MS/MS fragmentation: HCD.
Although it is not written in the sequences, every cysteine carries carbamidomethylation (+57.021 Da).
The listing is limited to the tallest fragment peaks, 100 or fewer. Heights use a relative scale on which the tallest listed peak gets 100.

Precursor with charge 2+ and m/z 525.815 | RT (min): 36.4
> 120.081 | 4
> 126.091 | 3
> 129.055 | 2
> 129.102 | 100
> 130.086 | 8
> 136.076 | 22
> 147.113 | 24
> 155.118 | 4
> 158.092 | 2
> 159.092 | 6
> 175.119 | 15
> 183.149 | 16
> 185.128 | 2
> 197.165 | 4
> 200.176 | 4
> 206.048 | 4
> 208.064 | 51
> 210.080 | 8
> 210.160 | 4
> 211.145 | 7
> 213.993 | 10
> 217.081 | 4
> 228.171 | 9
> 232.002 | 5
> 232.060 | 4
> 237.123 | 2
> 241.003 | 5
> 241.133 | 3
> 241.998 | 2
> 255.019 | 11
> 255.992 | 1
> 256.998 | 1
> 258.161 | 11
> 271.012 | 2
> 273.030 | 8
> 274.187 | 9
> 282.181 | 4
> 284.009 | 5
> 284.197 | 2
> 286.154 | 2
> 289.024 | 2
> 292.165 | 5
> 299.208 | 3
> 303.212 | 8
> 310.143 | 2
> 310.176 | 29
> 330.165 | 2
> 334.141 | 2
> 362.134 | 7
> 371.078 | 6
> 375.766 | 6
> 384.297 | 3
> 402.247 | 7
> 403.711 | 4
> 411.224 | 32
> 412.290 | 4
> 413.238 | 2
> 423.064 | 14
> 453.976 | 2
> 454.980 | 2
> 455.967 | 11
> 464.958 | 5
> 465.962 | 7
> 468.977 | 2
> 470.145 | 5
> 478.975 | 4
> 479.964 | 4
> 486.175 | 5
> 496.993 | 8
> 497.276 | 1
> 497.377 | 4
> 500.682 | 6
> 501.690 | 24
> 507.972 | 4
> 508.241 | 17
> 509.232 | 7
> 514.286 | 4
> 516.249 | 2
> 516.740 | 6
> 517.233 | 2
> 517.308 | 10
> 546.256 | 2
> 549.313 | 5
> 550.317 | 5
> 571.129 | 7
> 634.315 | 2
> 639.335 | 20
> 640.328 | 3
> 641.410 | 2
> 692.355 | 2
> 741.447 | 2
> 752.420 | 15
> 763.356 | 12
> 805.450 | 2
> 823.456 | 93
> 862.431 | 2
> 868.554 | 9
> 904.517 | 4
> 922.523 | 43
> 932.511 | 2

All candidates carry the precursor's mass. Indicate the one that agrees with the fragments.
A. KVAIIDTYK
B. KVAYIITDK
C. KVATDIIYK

It's A: KVAIIDTYK.

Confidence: 99%
Ion assignments: 129.102 y1-H2O, 823.456 y7, 922.523 y8, 411.224 y3, 310.176 y2, 147.113 y1, 136.076 immonium Y, 639.335 y5, 508.241 y4-H2O, 752.420 y6, 228.171 b2, 130.086 y1-NH3, 211.145 b2-NH3, 292.165 y2-H2O, 412.290 b4, 210.160 b2-H2O, 904.517 b8, 217.081 internal DT, 200.176 a2, 282.181 b3-NH3, 299.208 b3, 384.297 a4, 330.165 internal IDT, 413.238 internal AIID, 805.450 y7-H2O, 284.197 internal VAI, 185.128 internal AI, 741.447 b7